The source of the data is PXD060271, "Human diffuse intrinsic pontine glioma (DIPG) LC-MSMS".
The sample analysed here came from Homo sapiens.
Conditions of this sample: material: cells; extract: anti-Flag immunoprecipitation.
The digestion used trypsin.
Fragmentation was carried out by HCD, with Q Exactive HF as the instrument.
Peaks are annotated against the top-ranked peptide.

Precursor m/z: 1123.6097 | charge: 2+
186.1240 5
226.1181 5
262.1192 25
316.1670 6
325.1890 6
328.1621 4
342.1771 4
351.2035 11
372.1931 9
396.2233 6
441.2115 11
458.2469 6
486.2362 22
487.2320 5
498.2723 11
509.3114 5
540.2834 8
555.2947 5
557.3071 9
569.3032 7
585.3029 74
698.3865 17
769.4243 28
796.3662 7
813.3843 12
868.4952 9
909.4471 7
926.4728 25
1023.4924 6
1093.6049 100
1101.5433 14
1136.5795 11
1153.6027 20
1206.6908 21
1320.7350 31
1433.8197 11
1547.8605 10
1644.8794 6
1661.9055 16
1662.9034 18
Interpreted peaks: int(PQ) = 226.1181 | int(FN) = 262.1192 | int(NLP) = 325.1890 | int(NVN) = 328.1621 | int(NNL) = 342.1771 | y3 = 351.2035 | b3 = 372.1931 | int(PQVA) = 396.2233 | b4 = 486.2362 | y4 = 498.2723 | int(PQVAL) = 509.3114 | a5 = 557.3071 | b5 = 585.3029 | y6 = 698.3865 | y7 = 769.4243 | b7-NH3 = 796.3662 | b7 = 813.3843 | y8 = 868.4952 | b8-NH3 = 909.4471 | b8 = 926.4728 | b9-NH3 = 1023.4924 | y10 = 1093.6049 | b10-NH3 = 1136.5795 | b10 = 1153.6027 | y11 = 1206.6908 | y12 = 1320.7350 | y13 = 1433.8197 | y14 = 1547.8605 | b15-NH3 = 1644.8794 | b15 = 1661.9055 | b15 isotope = 1662.9034
ID: (pyro)-QIFNVNNLNLPQVALSFGFK, firm
Mods: cyclisation to pyroglutamate on the N-terminus
Formula: C106H160N26O28
Calculated mass: 2245.1895 Da
Error: +6.8 ppm
Share of listed intensity explained: 89%
Backbone bonds with an ion: 14 of 19
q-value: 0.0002
From protein: ATP-dependent RNA helicase DDX18 (DDX18, Q9NVP1)
Protein's organism: Homo sapiens